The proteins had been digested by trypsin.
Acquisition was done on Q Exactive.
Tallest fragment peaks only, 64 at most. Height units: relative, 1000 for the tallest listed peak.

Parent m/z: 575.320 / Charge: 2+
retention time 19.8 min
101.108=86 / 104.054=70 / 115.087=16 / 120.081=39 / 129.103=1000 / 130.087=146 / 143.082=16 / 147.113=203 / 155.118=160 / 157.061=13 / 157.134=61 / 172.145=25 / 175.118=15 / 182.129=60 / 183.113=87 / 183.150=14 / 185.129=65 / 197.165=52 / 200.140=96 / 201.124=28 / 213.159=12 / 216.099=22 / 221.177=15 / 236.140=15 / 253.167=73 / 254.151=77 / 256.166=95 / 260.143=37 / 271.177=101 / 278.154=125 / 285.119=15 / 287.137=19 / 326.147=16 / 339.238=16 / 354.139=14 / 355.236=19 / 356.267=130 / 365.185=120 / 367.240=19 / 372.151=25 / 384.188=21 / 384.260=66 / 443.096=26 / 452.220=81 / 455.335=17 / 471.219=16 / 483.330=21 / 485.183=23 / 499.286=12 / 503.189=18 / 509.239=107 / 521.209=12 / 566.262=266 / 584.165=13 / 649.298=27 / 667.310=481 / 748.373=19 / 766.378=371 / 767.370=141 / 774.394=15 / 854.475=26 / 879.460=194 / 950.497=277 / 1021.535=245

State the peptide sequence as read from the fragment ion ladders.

Precursor record: m/z 575.320 | charge 2+ | neutral mass 1148.625 Da.

The y series goes from the C-terminus, and its starting value is water plus a proton (19.018):
y1 147.113: +128.095 = K
y2 278.154: +131.041 = M
y3 365.185: +87.031 = S
y4 452.220: +87.035 = S
y5 509.239: +57.019 = G
y6 566.262: +57.023 = G
y7 667.310: +101.048 = T
y8 766.378: +99.068 = V
y9 879.460: +113.082 = L/I
y10 950.497: +71.037 = A
y11 1021.535: +71.038 = A
Spacing between the final y ion and MH+: 128.10 = K

b ions: N-terminus first, starting mass one proton (1.007):
b2 200.140: +199.133 = a gap (could be A + K, in either order)
b3 271.177: +71.037 = A
b4 384.260: +113.083 = L/I
b5 483.330: +99.070 = V

The matched peptide is KAAIVTGGSSMK, calculated mass 1148.622 Da. Caveat: nothing in these steps tells L from I.

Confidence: confident
Interpreted peaks: 129.103 (y1-H2O); 667.310 (y7); 766.378 (y8); 950.497 (y10); 566.262 (y6); 1021.535 (y11); 147.113 (y1); 879.460 (y9); 130.087 (y1-NH3); 356.267 (a4); 278.154 (y2); 365.185 (y3); 509.239 (y5); 271.177 (b3); 200.140 (b2); 256.166 (internal AAI); 183.113 (b2-NH3); 101.108 (a1); 452.220 (y4); 254.151 (b3-NH3); 253.167 (b3-H2O); 104.054 (imm(M)); 384.260 (b4); 185.129 (internal AI); 157.134 (internal AI-CO); 182.129 (b2-H2O); 260.143 (y2-H2O); 201.124 (internal VT); 649.298 (y7-H2O); 854.475 (b10-H2O); 172.145 (a2); 216.099 (internal TGG); 483.330 (b5); 367.240 (b4-NH3); 355.236 (internal AAIV); 748.373 (y8-H2O); 455.335 (a5); 143.082 (internal AA); 115.087 (internal AA-CO); 213.159 (internal IV)